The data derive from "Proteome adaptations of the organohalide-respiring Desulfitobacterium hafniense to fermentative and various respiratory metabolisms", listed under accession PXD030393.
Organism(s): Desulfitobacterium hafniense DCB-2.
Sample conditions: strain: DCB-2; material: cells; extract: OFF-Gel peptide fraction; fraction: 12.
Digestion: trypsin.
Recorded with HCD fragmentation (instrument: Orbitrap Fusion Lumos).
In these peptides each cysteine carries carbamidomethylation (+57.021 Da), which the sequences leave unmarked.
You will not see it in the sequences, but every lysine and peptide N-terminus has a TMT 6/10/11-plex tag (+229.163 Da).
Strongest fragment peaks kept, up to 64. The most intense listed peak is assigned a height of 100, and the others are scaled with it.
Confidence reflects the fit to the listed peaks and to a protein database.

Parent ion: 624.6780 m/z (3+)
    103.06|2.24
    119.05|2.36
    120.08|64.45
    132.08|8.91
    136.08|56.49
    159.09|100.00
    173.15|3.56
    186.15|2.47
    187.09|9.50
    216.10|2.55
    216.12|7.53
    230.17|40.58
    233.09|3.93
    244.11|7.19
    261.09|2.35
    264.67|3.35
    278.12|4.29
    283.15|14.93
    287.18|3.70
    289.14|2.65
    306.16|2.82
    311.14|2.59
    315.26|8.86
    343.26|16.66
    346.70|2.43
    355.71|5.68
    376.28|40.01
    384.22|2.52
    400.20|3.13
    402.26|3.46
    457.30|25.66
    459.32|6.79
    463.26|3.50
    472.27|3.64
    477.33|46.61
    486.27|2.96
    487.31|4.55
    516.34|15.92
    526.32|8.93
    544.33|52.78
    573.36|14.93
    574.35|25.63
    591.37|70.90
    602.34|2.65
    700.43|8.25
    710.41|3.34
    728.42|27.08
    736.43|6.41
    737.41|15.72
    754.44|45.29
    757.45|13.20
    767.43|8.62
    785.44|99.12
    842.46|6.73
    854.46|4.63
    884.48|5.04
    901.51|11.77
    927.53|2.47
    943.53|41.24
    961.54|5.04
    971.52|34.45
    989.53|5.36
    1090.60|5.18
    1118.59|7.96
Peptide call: INSPSGWFYNTK, near certain
Modifications: only the fixed ones; Error: +7.4 ppm; Explained intensity: 90%; Bonds covered: 10 of 11; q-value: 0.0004; Protein's organism: Desulfitobacterium hafniense; Neutral mass: 1871.012 Da; Order not fixed by the main ion series: P4-S5
Assigned peaks: 120.08 -> imm. F, 136.08 -> imm. Y, 159.09 -> imm. W, 216.10 -> int NT, 216.12 -> int GW-CO, 230.17 -> tag ion, 244.11 -> int GW, 278.12 -> int YN, 283.15 -> int FY-CO, 287.18 -> y(3)-H2O++, 311.14 -> int FY, 315.26 -> a(1), 343.26 -> b(1), 376.28 -> y(1), 457.30 -> b(2), 459.32 -> y(2)-H2O, 477.33 -> y(2), 516.34 -> a(3), 526.32 -> b(3)-H2O, 544.33 -> b(3), 573.36 -> y(3)-H2O, 574.35 -> y(3)-NH3, 591.37 -> y(3), 700.43 -> a(5), 710.41 -> b(5)-H2O, 728.42 -> b(5), 736.43 -> y(4)-H2O, 737.41 -> y(4)-NH3, 754.44 -> y(4), 757.45 -> a(6), 767.43 -> b(6)-H2O, 785.44 -> b(6), 884.48 -> y(5)-NH3, 901.51 -> y(5), 943.53 -> a(7), 971.52 -> b(7), 1090.60 -> a(8), 1118.59 -> b(8)